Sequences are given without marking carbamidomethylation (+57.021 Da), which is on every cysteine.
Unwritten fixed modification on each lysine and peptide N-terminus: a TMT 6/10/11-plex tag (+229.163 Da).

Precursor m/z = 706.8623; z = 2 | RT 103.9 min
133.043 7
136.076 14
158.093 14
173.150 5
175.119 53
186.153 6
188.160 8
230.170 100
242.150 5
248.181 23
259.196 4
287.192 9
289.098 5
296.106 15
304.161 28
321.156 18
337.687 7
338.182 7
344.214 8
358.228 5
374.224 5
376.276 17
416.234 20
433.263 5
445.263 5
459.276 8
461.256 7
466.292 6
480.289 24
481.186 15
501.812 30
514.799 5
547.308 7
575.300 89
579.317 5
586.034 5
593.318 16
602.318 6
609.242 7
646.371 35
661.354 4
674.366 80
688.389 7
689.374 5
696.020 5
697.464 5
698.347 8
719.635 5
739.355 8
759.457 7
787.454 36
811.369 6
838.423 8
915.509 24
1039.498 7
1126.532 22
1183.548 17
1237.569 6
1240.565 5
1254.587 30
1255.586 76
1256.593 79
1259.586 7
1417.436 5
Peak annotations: 175.119: y1, 338.182: y2, 739.355: y5, 838.423: y6, 1039.498: y8, 1126.532: y9, 287.192: b1, 374.224: b2, 461.256: b3, 575.300: b4, 674.366: b5, 787.454: b6, 915.509: b7, 158.093: y1-NH3, 321.156: y2-NH3, 481.186: y3-NH3, 609.242: y4-NH3, 259.196: a1, 433.263: a3, 547.308: a4, 646.371: a5, 759.457: a6, 698.347: precursor-NH3^2, 133.043: imm C(cam), 136.076: imm Y, 230.170: cleaved tag
Interpretation: GSSNVIQCYR
Confidence in the match: 99%
Lower-ranked matches: none
Mods: only the fixed ones
Monoisotopic mass: 1411.7081 Da
Error: +1.4 ppm
Backbone bonds with an ion: 9 of 9
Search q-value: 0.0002
Protein match: Actin-binding LIM protein 3 (ABLIM3, O94929)
Precursor neutral mass: 1411.710 Da

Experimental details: Derived from Homo sapiens. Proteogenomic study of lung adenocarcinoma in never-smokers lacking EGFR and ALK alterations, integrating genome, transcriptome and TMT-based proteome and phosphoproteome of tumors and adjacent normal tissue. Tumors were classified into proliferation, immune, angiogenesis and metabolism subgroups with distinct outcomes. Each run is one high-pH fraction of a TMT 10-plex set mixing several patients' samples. The sample: material: lung tissue; clinical group: never-smoker lung adenocarcinoma without EGFR or ALK alteration; extract: tryptic peptides, high-pH reversed-phase fraction, global proteome; fraction: 10. Proteolytic enzyme: trypsin. Spectra were recorded on Q Exactive using HCD fragmentation.